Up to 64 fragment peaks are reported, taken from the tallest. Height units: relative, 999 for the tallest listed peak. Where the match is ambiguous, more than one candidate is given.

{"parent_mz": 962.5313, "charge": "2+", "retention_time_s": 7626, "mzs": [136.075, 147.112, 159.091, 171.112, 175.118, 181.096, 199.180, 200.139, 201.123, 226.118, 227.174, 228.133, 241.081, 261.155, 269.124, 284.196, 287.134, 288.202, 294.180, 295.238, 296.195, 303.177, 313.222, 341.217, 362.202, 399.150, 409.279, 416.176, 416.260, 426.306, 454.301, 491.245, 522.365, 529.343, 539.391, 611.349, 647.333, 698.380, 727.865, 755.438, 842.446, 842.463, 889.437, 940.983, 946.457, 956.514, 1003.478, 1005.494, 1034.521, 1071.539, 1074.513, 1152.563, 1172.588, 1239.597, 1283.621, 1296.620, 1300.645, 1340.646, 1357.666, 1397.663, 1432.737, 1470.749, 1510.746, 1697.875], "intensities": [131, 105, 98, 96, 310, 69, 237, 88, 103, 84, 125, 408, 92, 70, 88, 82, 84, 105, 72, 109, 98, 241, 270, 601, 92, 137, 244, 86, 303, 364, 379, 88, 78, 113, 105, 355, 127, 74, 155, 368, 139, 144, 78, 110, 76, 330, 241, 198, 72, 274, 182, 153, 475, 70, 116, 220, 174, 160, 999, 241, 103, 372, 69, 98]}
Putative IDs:
* LIGGLLGQTDNSPEIIQR: 0.35
* LLGGLLGQTDNSPELIQR: 0.30
* LLGGLLGQTDNSPEIIQR: 0.30
The I/L forms fit the peaks equally well.
Measured neutral mass: 1923.048 Da
What each peak is, taking the likeliest candidate: 171.11: internal IG, 175.12: y_1, 199.18: a_2, 227.17: b_2, 228.13: internal IGG, 269.12: internal GQT-H2O, 284.20: b_3, 287.13: internal GQT, 303.18: y_2, 313.22: a_4, 341.22: b_4, 416.26: y_3, 426.31: a_5, 454.30: b_5, 529.34: y_4, 755.44: y_6, 842.46: y_7, 956.51: y_8, 1071.54: y_9, 1172.59: y_10, 1283.62: y_11-NH3, 1300.65: y_11, 1340.65: y_12-NH3, 1357.67: y_12, 1470.75: y_13, 1697.88: y_16

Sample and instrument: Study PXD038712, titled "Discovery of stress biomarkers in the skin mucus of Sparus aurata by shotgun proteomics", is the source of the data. Organism(s): Sparus aurata. Recorded for this sample: material: skin mucus; treatment: hypoxia. Enzyme used for proteolysis: trypsin. Mass spectrometer: Q Exactive.